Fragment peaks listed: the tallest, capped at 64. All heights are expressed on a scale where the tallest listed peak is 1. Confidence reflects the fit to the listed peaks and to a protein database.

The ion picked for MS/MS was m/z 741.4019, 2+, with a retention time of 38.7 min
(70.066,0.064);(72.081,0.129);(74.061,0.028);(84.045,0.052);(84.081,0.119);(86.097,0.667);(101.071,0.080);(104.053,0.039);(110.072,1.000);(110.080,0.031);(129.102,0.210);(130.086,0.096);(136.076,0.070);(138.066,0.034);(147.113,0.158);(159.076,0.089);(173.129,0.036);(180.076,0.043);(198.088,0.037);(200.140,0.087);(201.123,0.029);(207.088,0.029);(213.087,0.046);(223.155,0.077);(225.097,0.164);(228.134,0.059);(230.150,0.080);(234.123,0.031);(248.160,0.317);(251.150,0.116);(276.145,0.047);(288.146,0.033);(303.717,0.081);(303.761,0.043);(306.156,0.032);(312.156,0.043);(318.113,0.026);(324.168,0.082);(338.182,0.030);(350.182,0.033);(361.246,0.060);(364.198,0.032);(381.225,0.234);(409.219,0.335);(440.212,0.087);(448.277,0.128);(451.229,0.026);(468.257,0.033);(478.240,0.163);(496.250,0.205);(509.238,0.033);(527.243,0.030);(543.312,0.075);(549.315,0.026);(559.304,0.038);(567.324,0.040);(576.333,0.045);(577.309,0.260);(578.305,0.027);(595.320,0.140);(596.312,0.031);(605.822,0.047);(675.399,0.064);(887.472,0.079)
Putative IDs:
1) SALHSVPDVQSITK (confidence 99%)
Chemical formula: C64H108N18O22
Calculated mass: 1480.7886 Da
Precursor mass error: +0.5 ppm
Matched intensity: 88%
Cleavages seen: 11 of 13
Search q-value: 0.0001
Stretches of unproven order: S1-A2, P7-D8
Assignments: imm(P) at 70.07 | imm(V) at 72.08 | imm(T) at 74.06 | imm(Q-NH3) at 84.05 | imm(K-NH3) at 84.08 | imm(L/I) at 86.10 | imm(Q) at 101.07 | imm(H) at 110.07 | y1-H2O at 129.10 | y1-NH3 at 130.09 | y1 at 147.11 | b2 at 159.08 | int SI-CO at 173.13 | int VQ-CO at 200.14 | int SI at 201.12 | int HS-H2O at 207.09 | int PD at 213.09 | int LH-CO at 223.16 | int HS at 225.10 | int VQ at 228.13 | y2-H2O at 230.15 | y2 at 248.16 | int LH at 251.15 | int HSV-H2O at 306.16 | int VPD at 312.16 | int HSV at 324.17 | int LHS at 338.18 | y3 at 361.25 | a4 at 381.23 | b4 at 409.22 | int PDVQ at 440.21 | y4 at 448.28 | a5 at 468.26 | b5-H2O at 478.24 | b5 at 496.25 | int PDVQS at 527.24 | y5-NH3 at 559.30 | a6 at 567.32 | y5 at 576.33 | b6-H2O at 577.31 | b6 at 595.32 | y11^2 at 605.82 | y6 at 675.40 | y8 at 887.47

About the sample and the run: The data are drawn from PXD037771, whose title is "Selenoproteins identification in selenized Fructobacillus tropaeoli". The sample comes from Fructobacillus tropaeoli. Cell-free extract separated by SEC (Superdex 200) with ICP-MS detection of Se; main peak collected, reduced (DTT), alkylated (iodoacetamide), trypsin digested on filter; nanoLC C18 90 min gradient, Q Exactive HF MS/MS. Sample details: strain: CRL 2034; material: cell-free extract; medium: MRSf; time: 24 h growth; extract: size-exclusion chromatography selenium peak fraction, trypsin digest. Protease: trypsin. How were the spectra acquired? On Q Exactive HF, using HCD.